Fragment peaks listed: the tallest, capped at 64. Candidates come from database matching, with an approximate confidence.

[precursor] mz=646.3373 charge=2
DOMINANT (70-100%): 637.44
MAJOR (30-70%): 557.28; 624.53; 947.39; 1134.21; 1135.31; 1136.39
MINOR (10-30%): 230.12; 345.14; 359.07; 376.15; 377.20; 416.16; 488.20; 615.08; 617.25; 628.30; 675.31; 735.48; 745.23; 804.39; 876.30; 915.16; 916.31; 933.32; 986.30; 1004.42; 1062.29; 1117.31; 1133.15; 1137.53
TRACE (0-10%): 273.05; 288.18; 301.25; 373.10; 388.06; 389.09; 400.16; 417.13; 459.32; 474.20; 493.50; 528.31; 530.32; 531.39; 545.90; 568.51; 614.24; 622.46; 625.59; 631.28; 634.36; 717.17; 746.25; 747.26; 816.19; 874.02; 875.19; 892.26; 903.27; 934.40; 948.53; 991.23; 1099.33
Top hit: (tmt)-EEEQASTIR, probability 99%
Chemical formula: C50[13C]4H91N14[15N]O21; Calculated monoisotopic mass: 1290.6618 Da; Precursor mass error: -1.4 ppm; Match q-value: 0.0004; Protein: Band 4.1-like protein 3 (Epb41l3, Q9WV92); Neutral mass: 1290.660 Da; Stretches of unproven order: I8-R9
Interpreted peaks: {"288.18": "y2", "359.07": "b1", "488.20": "b2", "530.32": "y5-NH3", "617.25": "b3", "637.44": "prec-H2O++", "675.31": "y6", "745.23": "b4", "746.25": "b4 13C", "804.39": "y7", "816.19": "b5", "903.27": "b6", "916.31": "y8-NH3", "933.32": "y8", "934.40": "y8 13C", "1004.42": "b7"}

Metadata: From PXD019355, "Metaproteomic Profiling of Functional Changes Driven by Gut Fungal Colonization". Source species: Mus musculus. The digesting enzyme was trypsin. Instrument used: Orbitrap Fusion Lumos. Fragmentation used: CID. Fragment tolerance: 0.5 m/z.